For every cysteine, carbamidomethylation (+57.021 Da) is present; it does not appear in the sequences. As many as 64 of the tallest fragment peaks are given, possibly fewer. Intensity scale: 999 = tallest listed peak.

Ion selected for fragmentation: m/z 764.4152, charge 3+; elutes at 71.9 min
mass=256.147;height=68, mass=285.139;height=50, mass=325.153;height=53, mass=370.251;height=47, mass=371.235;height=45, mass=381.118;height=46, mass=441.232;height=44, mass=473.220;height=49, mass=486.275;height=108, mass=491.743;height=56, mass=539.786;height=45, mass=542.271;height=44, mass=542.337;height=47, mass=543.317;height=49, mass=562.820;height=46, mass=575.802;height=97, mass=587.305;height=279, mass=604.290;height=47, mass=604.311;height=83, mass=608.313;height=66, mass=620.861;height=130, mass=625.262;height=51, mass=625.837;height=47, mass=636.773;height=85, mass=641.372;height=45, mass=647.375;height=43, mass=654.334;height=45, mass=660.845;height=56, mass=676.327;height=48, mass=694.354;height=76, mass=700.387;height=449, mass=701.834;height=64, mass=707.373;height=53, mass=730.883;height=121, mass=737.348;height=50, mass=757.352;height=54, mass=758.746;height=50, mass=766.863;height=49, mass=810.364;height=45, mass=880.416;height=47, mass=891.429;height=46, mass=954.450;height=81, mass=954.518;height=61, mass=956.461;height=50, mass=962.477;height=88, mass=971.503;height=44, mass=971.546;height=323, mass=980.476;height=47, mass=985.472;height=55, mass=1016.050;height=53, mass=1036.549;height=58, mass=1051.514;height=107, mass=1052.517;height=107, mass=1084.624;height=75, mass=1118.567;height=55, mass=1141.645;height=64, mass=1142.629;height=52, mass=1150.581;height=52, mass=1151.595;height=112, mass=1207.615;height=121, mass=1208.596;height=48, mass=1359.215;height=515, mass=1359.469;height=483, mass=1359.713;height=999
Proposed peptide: TANLHIDSAQVGIGTLLFHQR (prob. 90%)
Elemental formula: C101H163N31O30
Precursor error: +2.4 ppm
Explained intensity: 50%
Cleavages seen: 6 of 20
Neutral mass: 2290.224 Da
Specificity: one end was not made by the enzyme
Order not fixed by the main ion series: T1-Q10, G14-L16, F18-R21
Assigned peaks: y8++ (486.275), y10-NH3++ (562.820), b11++ (575.802), y4 (587.305), b12++ (604.311), y11++ (620.861), b13++ (660.845), y5 (700.387), b15-H2O++ (730.883), prec-NH3+++ (758.746), y8-NH3 (954.518), y8 (971.546), b10 (1051.514), b10 isotope (1052.517), y9 (1084.624), y10 (1141.645), b11 (1150.581), b12 (1207.615), b14-H2O (1359.713)

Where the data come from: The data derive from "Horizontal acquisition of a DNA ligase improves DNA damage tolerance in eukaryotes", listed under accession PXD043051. Sample source (organism): Adineta vaga. Proteolysis was carried out with trypsin. Instrument: timsTOF Pro.